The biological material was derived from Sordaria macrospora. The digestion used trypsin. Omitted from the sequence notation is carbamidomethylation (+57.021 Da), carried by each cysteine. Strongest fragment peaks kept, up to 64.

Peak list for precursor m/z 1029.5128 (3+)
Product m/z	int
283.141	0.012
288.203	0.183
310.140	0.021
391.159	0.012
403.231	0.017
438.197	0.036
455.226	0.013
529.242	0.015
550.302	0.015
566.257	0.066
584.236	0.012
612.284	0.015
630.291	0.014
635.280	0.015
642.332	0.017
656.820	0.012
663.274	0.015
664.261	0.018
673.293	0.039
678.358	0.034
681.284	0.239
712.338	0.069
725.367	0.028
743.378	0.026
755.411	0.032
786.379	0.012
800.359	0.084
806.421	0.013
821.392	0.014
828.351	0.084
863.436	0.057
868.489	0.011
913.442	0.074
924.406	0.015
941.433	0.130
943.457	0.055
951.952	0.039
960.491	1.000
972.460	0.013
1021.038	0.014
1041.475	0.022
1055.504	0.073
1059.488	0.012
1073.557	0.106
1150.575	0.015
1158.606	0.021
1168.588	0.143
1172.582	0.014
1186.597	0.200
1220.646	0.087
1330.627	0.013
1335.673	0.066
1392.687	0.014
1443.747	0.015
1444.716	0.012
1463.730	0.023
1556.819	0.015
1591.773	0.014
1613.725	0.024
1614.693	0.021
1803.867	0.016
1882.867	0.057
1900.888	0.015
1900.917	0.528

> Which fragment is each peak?
y2 +IR 288.20, y3 +D 403.23, y4 +F 550.30, y5 +Q 678.36, y6 +Q 806.42, y7 +G 863.44, y8 +P 960.49, y10 +FL 1220.65, y11 +D 1335.67, y12 +Q 1463.73, y13 +Q 1591.77, y15 +PD 1803.87, y16 +P 1900.92, y20^2 1172.58, b5 529.24, b6 +T 630.29, b7 +L 743.38, b11 1186.60, y8-NH3 943.46, b6-H2O 612.28, b7-H2O 725.37, b10-H2O 1055.50, b11-H2O 1168.59, a11 1158.61, internal PGQ 283.14, internal PPD 310.14, internal QDF 391.16, internal PPDQ 438.20, internal PPDQQ 566.26, internal PDQQD 584.24, internal PTLGCI 642.33, internal PGQQFD 673.29, internal PPDQQD 681.28

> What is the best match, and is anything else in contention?
LGTCPTLGCILPPDQQDFLPGQQFDIR, probability 99%

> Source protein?
alkaline phosphatase (SMACR_04061, A0A8S8ZWZ2), residues 32 to 58.

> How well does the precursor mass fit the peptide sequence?
The error is +5.3 ppm, given a calculated m/z of 1029.5073.